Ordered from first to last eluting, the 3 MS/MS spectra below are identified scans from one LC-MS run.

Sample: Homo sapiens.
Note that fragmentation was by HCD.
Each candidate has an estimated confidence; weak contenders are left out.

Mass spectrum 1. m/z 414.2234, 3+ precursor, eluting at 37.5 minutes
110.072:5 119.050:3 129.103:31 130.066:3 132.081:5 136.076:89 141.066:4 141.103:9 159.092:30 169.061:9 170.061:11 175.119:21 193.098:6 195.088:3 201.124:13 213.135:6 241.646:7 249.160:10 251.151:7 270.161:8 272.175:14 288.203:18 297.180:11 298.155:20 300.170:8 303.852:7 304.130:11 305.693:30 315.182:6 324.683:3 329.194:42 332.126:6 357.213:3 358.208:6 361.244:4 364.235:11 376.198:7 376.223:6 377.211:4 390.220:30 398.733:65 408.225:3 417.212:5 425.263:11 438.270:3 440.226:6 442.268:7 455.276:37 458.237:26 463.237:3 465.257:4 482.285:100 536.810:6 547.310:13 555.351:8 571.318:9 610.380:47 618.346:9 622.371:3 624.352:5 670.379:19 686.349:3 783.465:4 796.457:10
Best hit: [Gln->pyro-Glu]-QGYLWKRGHL
Posterior probability: 98%
Molecular formula: C59H85N17O13
Residues whose order the peaks leave open: Q1-G2, R7-L10
Peak labels:
- y4, 482.29
- y4²⁺, 241.65
- y5, 610.38
- y5²⁺, 305.69
- y6, 796.46
- y6²⁺, 398.73
- y7²⁺, 455.28
- y7³⁺, 303.85
- y8²⁺, 536.81
- y8³⁺, 358.21
- b2, 169.06
- b3, 332.13
- y2-H2O, 251.15
- y4-NH3, 465.26
- y5-NH3²⁺, 297.18
- y6-NH3²⁺, 390.22
- a2, 141.07
- a3, 304.13
- precursor-H2O³⁺, 408.23
- internal GH, 195.09
- internal LW-CO, 272.18
- internal LW, 300.17
- internal WK, 315.18
- internal YLW, 463.24
- immonium H, 110.07
- immonium Y, 136.08
- immonium W, 159.09

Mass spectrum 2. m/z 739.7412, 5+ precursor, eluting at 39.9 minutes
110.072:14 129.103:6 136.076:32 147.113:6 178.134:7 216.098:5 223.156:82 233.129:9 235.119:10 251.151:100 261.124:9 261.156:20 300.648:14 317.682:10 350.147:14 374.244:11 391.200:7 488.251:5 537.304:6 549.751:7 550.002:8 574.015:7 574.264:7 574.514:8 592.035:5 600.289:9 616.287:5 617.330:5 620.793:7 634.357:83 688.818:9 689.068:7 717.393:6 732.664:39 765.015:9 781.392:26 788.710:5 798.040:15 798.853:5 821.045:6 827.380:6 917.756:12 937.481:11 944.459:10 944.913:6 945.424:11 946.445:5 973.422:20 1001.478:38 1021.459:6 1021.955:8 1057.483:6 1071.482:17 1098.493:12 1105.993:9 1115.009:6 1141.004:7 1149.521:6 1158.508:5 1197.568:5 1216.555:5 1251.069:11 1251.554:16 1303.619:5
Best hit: HIPHDPVALEEHFRDDDDGPVSSQGYM[Oxidation]PYLNK
Posterior probability: 90%
Molecular formula: C162H236N44O54S
Residues whose order the peaks leave open: H1-I2, P3-D5, P6-G19, S22-Q24
Peak labels:
- y1, 147.11
- y2, 261.16
- y3, 374.24
- y4, 537.30
- y5, 634.36
- y5²⁺, 317.68
- y6, 781.39
- y6²⁺, 391.20
- y7, 944.46
- y8, 1001.48
- b2, 251.15
- b5, 600.29
- b5²⁺, 300.65
- b19²⁺, 1098.49
- b19³⁺, 732.66
- b20³⁺, 765.02
- b21³⁺, 798.04
- b25³⁺, 917.76
- y1-H2O, 129.10
- y5-NH3, 617.33
- y6-CH4SO, 717.39
- y8-CH4SO, 937.48
- y15-H2O²⁺, 827.38
- b16-NH3²⁺, 946.45
- a2, 223.16
- internal SQ, 216.10
- internal PY-CO, 233.13
- internal PH, 235.12
- internal PY, 261.12
- internal PHD, 350.15
- internal PYLN, 488.25
- immonium H, 110.07
- immonium Y, 136.08

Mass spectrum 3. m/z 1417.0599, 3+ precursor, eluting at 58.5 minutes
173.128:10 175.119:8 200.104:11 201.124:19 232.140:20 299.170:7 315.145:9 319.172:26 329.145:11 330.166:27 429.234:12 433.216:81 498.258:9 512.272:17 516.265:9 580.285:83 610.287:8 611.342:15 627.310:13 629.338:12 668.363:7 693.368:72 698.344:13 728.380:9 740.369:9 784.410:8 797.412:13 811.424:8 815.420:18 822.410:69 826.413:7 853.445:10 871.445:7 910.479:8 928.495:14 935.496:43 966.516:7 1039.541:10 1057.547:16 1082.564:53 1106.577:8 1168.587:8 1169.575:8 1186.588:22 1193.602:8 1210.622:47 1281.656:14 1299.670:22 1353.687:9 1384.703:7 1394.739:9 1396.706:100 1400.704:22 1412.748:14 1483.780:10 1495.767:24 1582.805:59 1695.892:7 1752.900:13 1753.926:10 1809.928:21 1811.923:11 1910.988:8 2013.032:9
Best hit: SLEVSLGELEELLAQEAQVAQTTGGLSVWQFLELFNSGR
Posterior probability: 99%
Molecular formula: C189H298N48O63
Residues whose order the peaks leave open: S1-L2, L6-E8, Q15-A17, Q18-T22
Peak labels:
- y1, 175.12
- y2, 232.14
- y3, 319.17
- y4, 433.22
- y5, 580.29
- y6, 693.37
- y7, 822.41
- y8, 935.50
- y9, 1082.56
- y10, 1210.62
- y11, 1396.71
- y12, 1495.77
- y13, 1582.81
- y14, 1695.89
- y15, 1752.90
- y16, 1809.93
- y17, 1910.99
- b2, 201.12
- b3, 330.17
- b4, 429.23
- b5, 516.27
- b8, 815.42
- b9, 928.50
- b10, 1057.55
- b11, 1186.59
- b12, 1299.67
- b13, 1412.75
- b14, 1483.78
- b17, 1811.92
- y10-NH3, 1193.60
- b5-H2O, 498.26
- b6-H2O, 611.34
- b7-H2O, 668.36
- b8-H2O, 797.41
- b9-H2O, 910.48
- b10-H2O, 1039.54
- b11-H2O, 1168.59
- b12-H2O, 1281.66
- b13-H2O, 1394.74
- a2, 173.13
- internal AQ, 200.10
- internal AQV, 299.17
- internal WQ, 315.15
- internal AQE, 329.15